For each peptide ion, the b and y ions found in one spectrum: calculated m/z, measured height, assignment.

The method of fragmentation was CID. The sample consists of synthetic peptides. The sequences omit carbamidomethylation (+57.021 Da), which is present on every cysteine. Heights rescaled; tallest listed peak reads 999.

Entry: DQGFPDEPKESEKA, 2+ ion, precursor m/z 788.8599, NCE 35
244.093:73 "b2"
301.114:184 "b3"
347.193:10 "y3"
394.711:1 "y7++"
434.225:52 "y4"
448.183:116 "b4"
459.232:4 "y8++"
516.746:4 "y9++"
545.235:23 "b5"
563.267:34 "y5"
565.272:156 "y10++"
572.251:12 "b10++"
638.806:81 "y11++"
660.262:50 "b6"
667.317:199 "y12++"
680.289:2 "b12++"
691.362:17 "y6"
731.346:422 "y13++"
744.336:71 "b13++"
886.358:2 "b8"
917.457:173 "y8"
1014.453:11 "b9"
1032.484:30 "y9"
1129.537:999 "y10"
1143.495:42 "b10"
1230.527:12 "b11"
1276.606:20 "y11"
1333.627:50 "y12"
1359.570:59 "b12"
1487.665:1 "b13"

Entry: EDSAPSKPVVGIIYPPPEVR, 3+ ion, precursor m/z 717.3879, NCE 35
245.077:1 "b2"
250.645:2 "y4++"
274.187:10 "y2"
299.171:10 "y5++"
332.109:2 "b3"
347.698:156 "y6++"
358.167:2 "b7++"
403.146:26 "b4"
403.230:26 "y3"
406.693:3 "b8++"
429.229:98 "y7++"
456.227:1 "b9++"
485.771:8 "y8++"
500.199:27 "b5"
500.283:27 "y4"
534.272:22 "b11++"
542.313:8 "y9++"
570.824:7 "y10++"
587.231:20 "b6"
590.814:213 "b12++"
597.336:77 "y5"
620.358:1 "y11++"
647.356:563 "b13++"
669.893:1 "y12++"
694.388:999 "y6"
728.888:128 "b14++"
777.414:44 "b15++"
782.466:3 "y14++"
812.378:1 "b8"
825.940:2 "b16++"
825.983:2 "y15++"
857.452:381 "y7"
874.467:40 "b17++"
874.509:40 "y16++"
910.027:4 "y17++"
911.447:8 "b9"
938.988:13 "b18++"
953.543:4 "y18++"
970.536:54 "y8"
1010.515:17 "b10"
1067.537:24 "b11"
1083.620:1 "y9"
1140.641:2 "y10"
1180.621:69 "b12"
1239.710:1 "y11"
1293.705:44 "b13"
1456.768:35 "b14"

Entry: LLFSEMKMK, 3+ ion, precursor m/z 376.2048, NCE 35
147.113:3 "y1"
203.628:1 "y3++"
227.175:103 "b2"
269.148:35 "y4++"
278.153:3 "y2"
333.669:2 "y5++"
406.248:4 "y3"
425.231:2 "b7++"
450.720:999 "y7++"
461.276:1 "b4"
490.751:2 "b8++"
507.262:201 "y8++"
537.289:9 "y4"
590.318:4 "b5"
666.331:11 "y5"
721.359:1 "b6"
753.363:8 "y6"
849.454:1 "b7"
900.432:1 "y7"

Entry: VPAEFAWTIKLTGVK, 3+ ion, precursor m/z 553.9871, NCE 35
197.128:37 "b2"
246.181:2 "y2"
259.171:7 "y5++"
268.166:14 "b3"
303.203:11 "y3"
323.218:9 "y6++"
379.760:25 "y7++"
397.208:20 "b4"
404.250:18 "y4"
517.334:83 "y5"
523.324:46 "y9++"
544.277:5 "b5"
558.842:28 "y10++"
572.313:2 "b10++"
615.314:20 "b6"
628.856:13 "b11++"
632.377:207 "y11++"
645.429:75 "y6"
679.379:8 "b12++"
696.898:217 "y12++"
732.417:999 "y13++"
757.424:38 "b14++"
758.513:279 "y7"
780.943:558 "y14++"
801.393:24 "b7"
859.561:42 "y8"
902.441:7 "b8"
1015.525:13 "b9"
1045.641:25 "y9"
1116.678:7 "y10"
1143.620:1 "b10"
1256.704:1 "b11"
1263.746:4 "y11"
1357.751:1 "b12"
1392.789:1 "y12"
1414.773:3 "b13"

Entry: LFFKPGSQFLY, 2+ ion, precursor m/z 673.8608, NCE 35
261.160:380 "b2"
295.165:153 "y2"
317.192:1 "b5++"
389.218:18 "b7++"
408.228:348 "b3"
442.234:58 "y3"
453.248:29 "b8++"
470.250:2 "y8++"
526.782:451 "b9++"
536.323:385 "b4"
543.785:379 "y9++"
570.292:36 "y4"
583.324:972 "b10++"
617.319:108 "y10++"
633.376:7 "b5"
657.324:13 "y5"
690.397:27 "b6"
714.346:6 "y6"
777.429:115 "b7"
811.398:999 "y7"
905.488:370 "b8"
939.493:368 "y8"
1052.556:565 "b9"
1086.562:753 "y9"
1165.641:209 "b10"
1233.630:12 "y10"